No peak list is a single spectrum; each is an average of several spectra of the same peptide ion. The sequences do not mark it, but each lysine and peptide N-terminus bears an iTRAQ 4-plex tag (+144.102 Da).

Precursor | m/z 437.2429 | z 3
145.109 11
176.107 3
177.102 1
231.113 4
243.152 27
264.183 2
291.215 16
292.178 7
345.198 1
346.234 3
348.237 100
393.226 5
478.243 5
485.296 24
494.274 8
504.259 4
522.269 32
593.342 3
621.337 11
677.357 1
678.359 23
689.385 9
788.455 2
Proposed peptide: FTEVGFHGK
Confidence in the match: 0.99
Modified residues: only the fixed ones; Molecular formula: C56[13C]6H92N14[15N]2O15; Monoisotopic mass: 1308.7070 Da; Cleavages seen: 8 of 8; Order taken from the database: none
Peak labels: 291.215: y1, 348.237: y2, 485.296: y3, 243.152: y3²⁺, 689.385: y5, 345.198: y5²⁺, 788.455: y6, 292.178: b1, 393.226: b2, 522.269: b3, 621.337: b4, 678.359: b5, 504.259: b3-H2O, 264.183: a1, 494.274: a3, 593.342: a4, 145.109: tag ion

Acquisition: The sample originates from Plasmodium falciparum. The peptide ions were fragmented by HCD.